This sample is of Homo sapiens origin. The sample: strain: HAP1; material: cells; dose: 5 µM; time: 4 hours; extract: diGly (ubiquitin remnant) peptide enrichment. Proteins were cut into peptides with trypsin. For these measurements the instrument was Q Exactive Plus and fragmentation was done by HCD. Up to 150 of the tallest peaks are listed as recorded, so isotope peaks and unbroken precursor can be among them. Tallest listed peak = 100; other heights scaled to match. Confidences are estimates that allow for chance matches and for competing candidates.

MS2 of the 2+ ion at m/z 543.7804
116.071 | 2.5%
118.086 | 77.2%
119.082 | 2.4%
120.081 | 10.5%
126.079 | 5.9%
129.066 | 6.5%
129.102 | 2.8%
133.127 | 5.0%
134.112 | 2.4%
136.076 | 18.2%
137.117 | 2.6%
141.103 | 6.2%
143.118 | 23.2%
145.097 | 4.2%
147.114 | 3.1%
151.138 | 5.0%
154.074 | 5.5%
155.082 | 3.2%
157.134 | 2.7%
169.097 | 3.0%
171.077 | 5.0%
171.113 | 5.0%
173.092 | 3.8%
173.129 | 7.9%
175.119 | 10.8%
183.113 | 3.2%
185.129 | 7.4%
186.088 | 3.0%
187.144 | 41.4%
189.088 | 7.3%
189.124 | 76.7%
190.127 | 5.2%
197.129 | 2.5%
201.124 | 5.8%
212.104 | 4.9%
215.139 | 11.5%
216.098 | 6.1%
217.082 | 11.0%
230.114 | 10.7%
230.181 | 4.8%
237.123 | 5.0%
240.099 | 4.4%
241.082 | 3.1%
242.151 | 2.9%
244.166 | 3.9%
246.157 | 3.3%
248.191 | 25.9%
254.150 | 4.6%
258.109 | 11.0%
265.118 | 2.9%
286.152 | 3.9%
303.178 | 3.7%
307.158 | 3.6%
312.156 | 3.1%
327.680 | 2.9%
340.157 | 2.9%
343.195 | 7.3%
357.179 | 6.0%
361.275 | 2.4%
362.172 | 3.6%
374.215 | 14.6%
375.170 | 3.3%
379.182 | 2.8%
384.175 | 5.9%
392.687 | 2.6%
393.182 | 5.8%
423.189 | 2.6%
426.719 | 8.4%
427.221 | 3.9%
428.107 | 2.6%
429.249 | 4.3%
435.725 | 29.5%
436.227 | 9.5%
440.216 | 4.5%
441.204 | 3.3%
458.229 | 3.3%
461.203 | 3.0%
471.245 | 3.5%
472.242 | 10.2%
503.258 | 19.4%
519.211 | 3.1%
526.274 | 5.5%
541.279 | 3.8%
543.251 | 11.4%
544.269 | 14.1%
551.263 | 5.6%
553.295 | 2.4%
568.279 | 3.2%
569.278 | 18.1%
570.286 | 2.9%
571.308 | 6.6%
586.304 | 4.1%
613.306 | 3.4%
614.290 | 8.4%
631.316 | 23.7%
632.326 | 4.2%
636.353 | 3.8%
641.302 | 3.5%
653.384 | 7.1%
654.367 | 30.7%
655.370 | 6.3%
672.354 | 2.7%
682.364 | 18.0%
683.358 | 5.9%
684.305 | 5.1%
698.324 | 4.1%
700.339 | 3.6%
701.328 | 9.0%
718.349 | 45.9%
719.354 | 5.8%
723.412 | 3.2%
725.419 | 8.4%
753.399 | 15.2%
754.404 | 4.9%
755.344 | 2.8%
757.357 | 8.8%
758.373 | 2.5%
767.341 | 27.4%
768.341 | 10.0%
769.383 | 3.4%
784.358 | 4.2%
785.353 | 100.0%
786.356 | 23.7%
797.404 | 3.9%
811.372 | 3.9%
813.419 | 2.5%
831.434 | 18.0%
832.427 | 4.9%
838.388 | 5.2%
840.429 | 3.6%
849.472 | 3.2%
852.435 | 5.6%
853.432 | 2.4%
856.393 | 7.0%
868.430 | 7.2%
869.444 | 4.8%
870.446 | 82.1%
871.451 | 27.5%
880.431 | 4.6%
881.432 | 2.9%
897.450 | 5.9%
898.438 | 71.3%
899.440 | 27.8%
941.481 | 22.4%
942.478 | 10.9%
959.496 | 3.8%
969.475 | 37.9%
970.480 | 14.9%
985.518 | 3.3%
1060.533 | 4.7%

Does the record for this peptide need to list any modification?
Yes (a heavy SILAC label on R4).

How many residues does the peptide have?
Length: 10 residues.

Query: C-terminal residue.
That is valine (V).

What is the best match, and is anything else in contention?
- TDFR[+6.0201]DGSIAV	firm

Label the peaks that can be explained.
118.086 → y1
189.124 → y2
723.412 → y7
985.518 → y9
217.082 → b2
526.274 → b4
641.302 → b5
698.324 → b6
785.353 → b7
393.182 → b7^2
898.438 → b8
969.475 → b9
171.113 → y2-H2O
767.341 → b7-H2O
384.175 → b7-H2O^2
880.431 → b8-H2O
441.204 → b8-NH3^2
189.088 → a2
613.306 → a5
757.357 → a7
870.446 → a8
941.481 → a9
120.081 → Imm-F
190.127 → y2 13C
768.341 → b7-H2O 13C
786.356 → b7 13C
871.451 → a8 13C
881.432 → b8-H2O 13C
899.440 → b8 13C
942.478 → a9 13C
970.480 → b9 13C

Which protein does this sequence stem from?
2-hydroxyacyl-CoA lyase 2 (ILVBL, A1L0T0), residues 623 to 632.

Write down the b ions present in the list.
b2, b4, b5, b6, b7, b8 and b9.

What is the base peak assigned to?
Ion b7 is the peak at m/z 785.353: the first 7 residues (TDFRDGS), charge 1+.